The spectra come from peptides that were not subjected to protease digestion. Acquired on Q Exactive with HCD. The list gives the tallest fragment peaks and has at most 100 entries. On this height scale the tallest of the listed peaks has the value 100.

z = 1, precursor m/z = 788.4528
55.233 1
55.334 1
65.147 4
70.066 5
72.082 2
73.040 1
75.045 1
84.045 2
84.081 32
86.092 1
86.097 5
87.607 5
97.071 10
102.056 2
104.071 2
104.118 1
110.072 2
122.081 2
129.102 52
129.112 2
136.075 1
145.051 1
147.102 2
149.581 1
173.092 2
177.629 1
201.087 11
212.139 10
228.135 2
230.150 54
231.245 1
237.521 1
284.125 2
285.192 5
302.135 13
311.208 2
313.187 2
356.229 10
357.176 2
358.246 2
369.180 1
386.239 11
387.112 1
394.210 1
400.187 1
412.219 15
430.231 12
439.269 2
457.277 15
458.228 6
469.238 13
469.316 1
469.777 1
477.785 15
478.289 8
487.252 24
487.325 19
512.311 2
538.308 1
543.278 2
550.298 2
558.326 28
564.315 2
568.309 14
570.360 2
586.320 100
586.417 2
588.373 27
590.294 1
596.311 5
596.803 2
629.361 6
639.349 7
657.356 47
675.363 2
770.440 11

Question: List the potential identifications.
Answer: AETKGVAL 99%

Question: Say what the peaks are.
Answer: 487.33 y5, 588.37 y6, 201.09 b2, 302.14 b3, 430.23 b4, 487.25 b5, 586.32 b6, 657.36 b7, 570.36 y6-H2O, 412.22 b4-H2O, 469.24 b5-H2O, 568.31 b6-H2O, 639.35 b7-H2O, 173.09 a2, 558.33 a6, 629.36 a7, 770.44 prec-H2O, 212.14 int TK-H2O, 228.14 int GVA, 230.15 int TK, 285.19 int KGV, 356.23 int KGVA, 386.24 int TKGV, 72.08 imm(V), 84.05 imm(E-H2O), 84.08 imm(K-NH3), 86.10 imm(L/I), 102.06 imm(E)

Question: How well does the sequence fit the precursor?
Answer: The m/z calculates to 788.4512, so the error is +2.0 ppm.

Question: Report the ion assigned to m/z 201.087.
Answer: m/z 201.087, ion b2, the first 2 residues (AE), charge 1+.

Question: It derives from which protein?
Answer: Argininosuccinate lyase (ASL, P04424), residues 398 to 405.